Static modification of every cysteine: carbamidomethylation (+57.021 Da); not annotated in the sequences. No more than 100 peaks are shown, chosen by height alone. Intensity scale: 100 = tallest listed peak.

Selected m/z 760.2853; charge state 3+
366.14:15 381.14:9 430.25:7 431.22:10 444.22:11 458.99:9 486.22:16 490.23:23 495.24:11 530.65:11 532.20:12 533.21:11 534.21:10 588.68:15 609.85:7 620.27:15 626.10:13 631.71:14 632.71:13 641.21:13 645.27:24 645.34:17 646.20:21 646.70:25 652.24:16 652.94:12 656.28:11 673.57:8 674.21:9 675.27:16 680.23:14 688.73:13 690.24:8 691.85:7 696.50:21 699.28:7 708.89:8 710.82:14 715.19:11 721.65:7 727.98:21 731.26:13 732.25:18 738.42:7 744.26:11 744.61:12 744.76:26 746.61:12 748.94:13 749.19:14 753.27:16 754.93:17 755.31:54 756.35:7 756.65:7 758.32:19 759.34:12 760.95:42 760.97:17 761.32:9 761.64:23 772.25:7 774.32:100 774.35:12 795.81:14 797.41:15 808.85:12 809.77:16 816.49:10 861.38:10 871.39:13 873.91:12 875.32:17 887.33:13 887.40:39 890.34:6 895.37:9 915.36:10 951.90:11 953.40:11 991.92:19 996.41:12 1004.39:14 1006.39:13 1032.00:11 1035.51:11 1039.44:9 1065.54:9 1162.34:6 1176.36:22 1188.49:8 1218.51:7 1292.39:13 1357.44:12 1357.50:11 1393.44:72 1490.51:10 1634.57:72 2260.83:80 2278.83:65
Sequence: ECERDY(ph)QDDTLELY(ph)NR
Confidence: confident
Chemical formula: C87H133N25O41P2S
Theoretical neutral mass: 2277.8287 Da
Bonds covered: 8 of 15
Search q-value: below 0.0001
From protein: YLP motif-containing protein 1 (YLPM1, P49750)
Position in protein: 1229-1244
Species: Homo sapiens
Residues whose order the peaks leave open: E1-D5, Y6-Q7, Y14-R16
Identified fragments: [(486.22, "y7-NH3^2"), (532.20, "y3"), (588.68, "b8^2"), (645.27, "y4"), (646.20, "b9^2"), (646.70, "b9^2 iso1"), (690.24, "b5"), (744.26, "b11-H2O^2"), (744.76, "b11-NH3^2"), (753.27, "b11^2"), (774.32, "y5"), (887.40, "y6"), (1176.36, "b8"), (1218.51, "y9"), (1634.57, "b12"), (2278.83, "precursor")]

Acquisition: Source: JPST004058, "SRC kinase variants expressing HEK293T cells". Sample origin: Homo sapiens. Digestion was done with trypsin.